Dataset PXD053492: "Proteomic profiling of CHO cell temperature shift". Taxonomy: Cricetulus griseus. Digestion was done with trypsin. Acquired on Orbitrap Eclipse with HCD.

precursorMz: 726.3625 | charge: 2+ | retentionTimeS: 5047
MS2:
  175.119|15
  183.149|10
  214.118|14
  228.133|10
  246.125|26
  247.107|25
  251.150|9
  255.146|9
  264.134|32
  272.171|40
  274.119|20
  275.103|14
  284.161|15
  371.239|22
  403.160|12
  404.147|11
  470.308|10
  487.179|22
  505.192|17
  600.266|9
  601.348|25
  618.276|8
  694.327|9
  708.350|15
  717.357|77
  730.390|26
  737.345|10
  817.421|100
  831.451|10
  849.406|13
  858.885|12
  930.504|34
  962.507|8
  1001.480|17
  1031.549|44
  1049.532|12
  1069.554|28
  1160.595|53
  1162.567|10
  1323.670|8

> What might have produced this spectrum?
{"QYETLSEMVVPR": "99%"}

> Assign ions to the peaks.
y7: 817.421
p-H2O++: 717.357
y10: 1160.595
y9: 1031.549
y2: 272.171
y8: 930.504
a2: 264.134
y6: 730.390
y5: 601.348
y3: 371.239
b2-H2O: 274.119
b4-NH3: 505.192
y1: 175.119
b2-NH3: 275.103
b3-H2O: 403.160
b3-NH3: 404.147
y4: 470.308
y2-NH3: 255.146
b5-NH3: 618.276
y11: 1323.670